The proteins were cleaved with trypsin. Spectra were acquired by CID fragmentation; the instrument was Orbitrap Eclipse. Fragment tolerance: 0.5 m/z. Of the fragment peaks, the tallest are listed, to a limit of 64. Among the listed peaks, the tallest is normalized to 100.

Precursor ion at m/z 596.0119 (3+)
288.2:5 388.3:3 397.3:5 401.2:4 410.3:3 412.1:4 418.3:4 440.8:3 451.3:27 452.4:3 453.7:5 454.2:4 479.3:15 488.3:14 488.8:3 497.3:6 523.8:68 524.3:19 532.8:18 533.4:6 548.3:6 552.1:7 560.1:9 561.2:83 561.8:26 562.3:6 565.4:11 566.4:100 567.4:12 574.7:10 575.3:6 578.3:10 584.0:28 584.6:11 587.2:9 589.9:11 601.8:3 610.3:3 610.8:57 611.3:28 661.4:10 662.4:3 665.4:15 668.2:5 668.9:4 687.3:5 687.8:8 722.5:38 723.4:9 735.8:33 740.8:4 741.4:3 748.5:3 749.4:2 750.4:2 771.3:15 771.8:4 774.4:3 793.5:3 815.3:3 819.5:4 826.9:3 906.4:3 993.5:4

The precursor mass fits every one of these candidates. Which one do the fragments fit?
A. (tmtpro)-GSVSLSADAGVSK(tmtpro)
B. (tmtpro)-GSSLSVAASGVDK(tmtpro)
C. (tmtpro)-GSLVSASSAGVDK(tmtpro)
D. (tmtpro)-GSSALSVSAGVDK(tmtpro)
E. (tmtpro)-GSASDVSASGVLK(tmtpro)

Answer: C
The counts of b and y ions that match are 5 for A, 6 for B, 13 for C, 11 for D and 4 for E.

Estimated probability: 99%
What each peak is:
451.3 y1
566.4 y2
665.4 y3
722.5 y4
793.5 y5
397.3 y5^2
440.8 y6^2
661.4 b4
748.5 b5
819.5 b6
410.3 b6^2
993.5 b8
497.3 b8^2
532.8 b9^2
561.2 b10^2
610.8 b11^2
548.3 y2-H2O
488.3 b8-H2O^2
523.8 b9-H2O^2
452.4 y1 iso1
567.4 y2 iso1
662.4 b4 iso1
723.4 y4 iso1